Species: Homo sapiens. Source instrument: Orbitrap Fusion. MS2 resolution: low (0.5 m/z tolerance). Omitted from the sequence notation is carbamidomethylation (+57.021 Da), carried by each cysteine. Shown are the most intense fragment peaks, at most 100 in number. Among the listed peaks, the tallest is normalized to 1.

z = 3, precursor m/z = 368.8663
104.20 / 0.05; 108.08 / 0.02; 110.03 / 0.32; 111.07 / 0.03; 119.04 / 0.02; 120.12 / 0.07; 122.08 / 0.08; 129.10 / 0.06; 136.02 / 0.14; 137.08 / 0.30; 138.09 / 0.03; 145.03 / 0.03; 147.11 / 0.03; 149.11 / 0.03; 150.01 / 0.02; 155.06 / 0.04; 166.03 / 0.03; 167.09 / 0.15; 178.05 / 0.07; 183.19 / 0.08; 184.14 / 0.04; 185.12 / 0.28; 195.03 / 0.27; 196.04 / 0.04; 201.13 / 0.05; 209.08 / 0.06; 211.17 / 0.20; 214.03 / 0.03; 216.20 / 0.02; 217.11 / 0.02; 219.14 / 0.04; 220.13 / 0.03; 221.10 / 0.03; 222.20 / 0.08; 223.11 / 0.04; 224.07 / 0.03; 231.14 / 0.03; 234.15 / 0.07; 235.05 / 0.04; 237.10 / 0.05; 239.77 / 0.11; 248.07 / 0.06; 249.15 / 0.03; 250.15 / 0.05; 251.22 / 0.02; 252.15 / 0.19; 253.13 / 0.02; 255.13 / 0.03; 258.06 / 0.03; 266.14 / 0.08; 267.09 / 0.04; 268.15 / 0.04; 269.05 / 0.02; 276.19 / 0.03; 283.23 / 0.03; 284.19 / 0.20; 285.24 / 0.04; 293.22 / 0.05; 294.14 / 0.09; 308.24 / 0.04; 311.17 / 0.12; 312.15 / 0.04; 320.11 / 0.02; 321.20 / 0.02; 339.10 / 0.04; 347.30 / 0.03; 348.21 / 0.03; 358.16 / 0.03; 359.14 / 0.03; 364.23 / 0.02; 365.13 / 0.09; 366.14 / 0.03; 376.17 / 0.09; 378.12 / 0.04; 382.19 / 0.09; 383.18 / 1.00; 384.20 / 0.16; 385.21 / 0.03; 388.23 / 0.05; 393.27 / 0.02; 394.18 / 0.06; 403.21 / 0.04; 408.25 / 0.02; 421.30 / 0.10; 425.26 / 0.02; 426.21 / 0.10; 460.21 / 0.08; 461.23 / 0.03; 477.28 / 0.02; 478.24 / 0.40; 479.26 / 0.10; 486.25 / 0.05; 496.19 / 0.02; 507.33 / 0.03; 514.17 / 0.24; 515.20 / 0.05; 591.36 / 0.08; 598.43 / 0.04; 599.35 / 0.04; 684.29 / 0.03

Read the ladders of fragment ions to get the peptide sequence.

Precursor: m/z 368.8663; charge: 3+; neutral mass: 1103.577 Da.

Take water plus a proton (19.018) as the start and read the y series from the C-terminus:
y ion 185.12: +166.10 = a stretch of undetermined residues
y ion 284.19: +99.07 = V
y ion 421.30: +137.11 = H
y ion 478.24: +56.94 = G
y ion 591.36: +113.12 = L/I
Difference between MH+ and the last y ion: 513.22 = a stretch of undetermined residues

Here is the b series, read from the N-terminus and starting from a proton (1.007):
b ion 268.15: +267.14 = a stretch of undetermined residues
b ion 383.18: +115.03 = D
b ion 514.17: +130.99 = M
b ion 684.29: +170.12 = a gap (could be A + V, or G + L/I, in either order)
From: last b ion; to: whole peptide (MH+ - H2O); difference: 402.28 = a stretch of undetermined residues

Result: <267.14>DMLGHV<166.10>, incomplete where a mass is shown. Leu and Ile weigh the same, so both are written L.

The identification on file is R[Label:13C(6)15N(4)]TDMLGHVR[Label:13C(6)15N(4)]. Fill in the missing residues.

- R[Label:13C(6)15N(4)]T: calculated 267.157, observed 267.14
- R[Label:13C(6)15N(4)]: calculated 166.109, observed 166.10
Its calculated mass is 1103.577 Da, and the precursor gives 1103.577.

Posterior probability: 0.99
Assigned peaks:
mz,ion
110.03,immonium H
167.09,y1-H2O
185.12,y1
211.17,y3++
239.77,y4++
266.14,y2-H2O
268.15,b2
284.19,y2
365.13,b3-H2O
383.18,b3
384.20,b3 M+1
421.30,y3
478.24,y4
479.26,y4 M+1
514.17,b4
515.20,b4 M+1
591.36,y5
684.29,b6